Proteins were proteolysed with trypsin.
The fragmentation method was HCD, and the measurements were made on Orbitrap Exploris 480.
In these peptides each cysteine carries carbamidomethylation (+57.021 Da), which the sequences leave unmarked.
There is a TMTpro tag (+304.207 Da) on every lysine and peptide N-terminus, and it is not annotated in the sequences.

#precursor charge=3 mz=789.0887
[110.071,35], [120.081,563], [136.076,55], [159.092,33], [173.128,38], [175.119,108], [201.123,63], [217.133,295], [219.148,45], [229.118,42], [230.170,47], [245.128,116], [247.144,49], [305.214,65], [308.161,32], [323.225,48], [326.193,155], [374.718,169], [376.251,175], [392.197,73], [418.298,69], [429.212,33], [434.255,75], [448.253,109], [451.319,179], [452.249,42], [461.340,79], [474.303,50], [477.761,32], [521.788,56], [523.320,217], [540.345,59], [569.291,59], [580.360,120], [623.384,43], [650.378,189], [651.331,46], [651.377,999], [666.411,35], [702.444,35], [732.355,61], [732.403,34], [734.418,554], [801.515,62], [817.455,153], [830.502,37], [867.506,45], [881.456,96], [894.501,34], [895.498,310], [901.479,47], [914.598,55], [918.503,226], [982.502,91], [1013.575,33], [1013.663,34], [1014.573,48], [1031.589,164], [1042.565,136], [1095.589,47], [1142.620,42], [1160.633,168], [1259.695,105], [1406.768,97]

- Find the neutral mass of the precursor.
  The m/z less the proton mass (1.00728), all multiplied by 3, is 2364.244 Da.

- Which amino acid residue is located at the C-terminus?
  R, that is, arginine.

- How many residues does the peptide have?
  The peptide is 17 residues long.

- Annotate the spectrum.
  imm(F)	120.081
imm(Y)	136.076
y1	175.119
VE-CO internal	201.123
PF-CO internal	217.133
FV-CO internal	219.148
VE internal	229.118
PF internal	245.128
FV internal	247.144
intact tag	305.214
b1	376.251
PFF internal	392.197
y4	474.303
b2	523.320
a3	623.384
b3	651.377
y6	734.418
y7-CH4SO	817.455
a5	867.506
y7	881.456
b5	895.498
y8-CH4SO	918.503
y8	982.502
a6	1014.573
y9-CH4SO	1031.589
b6	1042.565
y9	1095.589
y10-CH4SO	1160.633
y11-CH4SO	1259.695
y12-CH4SO	1406.768

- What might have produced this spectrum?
  1. AFQPFFVELTM[Oxidation]PYSVIR (confidence 99%)

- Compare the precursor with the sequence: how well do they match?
  The expected m/z is 789.0910, making the error -3.0 ppm.